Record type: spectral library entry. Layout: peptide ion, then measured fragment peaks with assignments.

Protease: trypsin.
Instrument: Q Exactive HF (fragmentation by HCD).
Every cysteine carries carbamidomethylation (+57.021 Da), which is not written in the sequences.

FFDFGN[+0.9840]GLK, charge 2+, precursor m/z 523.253
120.081 999 [Imm-F]
130.065 32
136.076 128
147.113 49 [y1]
173.128 182
175.118 54
201.123 126
209.667 29
209.697 185
209.717 62
267.150 291 [a2]
288.204 35
302.091 132
317.218 155 [y3]
410.167 43 [b3]
419.245 52
489.269 41 [y5]
547.300 28
578.300 31
624.852 32
636.337 142 [y6]
751.363 279 [y7]
898.433 110 [y8]
Estimated probability: 98%

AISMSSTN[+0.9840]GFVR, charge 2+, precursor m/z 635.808
120.081 48 [Imm-F]
129.103 55
136.076 81
143.081 84
147.113 46
155.117 94
157.134 463 [a2]
175.119 62 [y1]
183.113 112
185.128 206 [b2]
185.164 57
191.085 104
200.139 999
209.508 96
219.080 99
228.134 578
235.107 57
254.150 99 [b3-H2O]
262.139 81
263.102 45
272.160 189 [b3]
302.079 42
341.219 207
361.206 62
474.291 56
478.278 154 [y4]
552.280 46
569.300 73
593.299 90 [y5]
694.350 91 [y6]
716.396 43
781.384 123 [y7]
830.435 236
867.437 75
868.418 337 [y8]
929.505 343
999.455 89 [y9]
1042.587 443
1085.508 62
1086.491 330 [y10]
Estimated probability: 99%